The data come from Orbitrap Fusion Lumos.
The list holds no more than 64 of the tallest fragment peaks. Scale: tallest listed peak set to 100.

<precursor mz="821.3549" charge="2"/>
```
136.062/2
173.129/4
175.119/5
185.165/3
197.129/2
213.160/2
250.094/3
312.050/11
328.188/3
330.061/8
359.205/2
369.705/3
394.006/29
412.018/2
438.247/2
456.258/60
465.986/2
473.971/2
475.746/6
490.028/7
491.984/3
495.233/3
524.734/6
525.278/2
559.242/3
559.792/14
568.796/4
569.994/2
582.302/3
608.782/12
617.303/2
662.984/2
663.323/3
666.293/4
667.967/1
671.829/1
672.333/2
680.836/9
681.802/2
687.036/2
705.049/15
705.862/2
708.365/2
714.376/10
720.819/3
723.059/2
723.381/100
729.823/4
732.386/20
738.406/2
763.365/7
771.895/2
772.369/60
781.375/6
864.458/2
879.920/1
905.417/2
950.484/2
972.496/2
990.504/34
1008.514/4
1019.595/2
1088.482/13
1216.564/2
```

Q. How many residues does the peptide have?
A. The peptide is 14 residues long.

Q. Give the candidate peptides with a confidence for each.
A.
#1 LVDVS(ph)PDRGS(ph)PPSR - firm

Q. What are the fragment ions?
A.
- 175.12: y1
- 185.17: a2
- 213.16: b2
- 328.19: b3
- 359.21: y3
- 369.71: y7-H3PO4^2
- 438.25: y4-H2O
- 456.26: y4
- 475.75: y9-H3PO4^2
- 524.73: y9^2
- 525.28: y5-H3PO4
- 559.24: y10-H3PO4^2
- 582.30: y6-H3PO4
- 608.78: y11-H3PO4^2
- 666.29: y12-H3PO4^2
- 708.37: b7-H3PO4
- 738.41: y7-H3PO4
- 772.37: precursor-H3PO4^2
- 864.46: b8-H3PO4
- 950.48: y9-H3PO4
- 1088.48: b10-H3PO4

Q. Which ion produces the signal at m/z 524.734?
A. Ion: y9^2. m/z: 524.734. Corresponds to the last 9 residues (PDRGSPPSR), charge 2+.

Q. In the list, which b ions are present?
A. b2 and b3.

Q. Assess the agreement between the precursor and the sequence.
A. Against the calculated m/z of 821.3553, the error is -0.5 ppm.

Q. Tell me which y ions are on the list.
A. y1, y3, y4 and y9.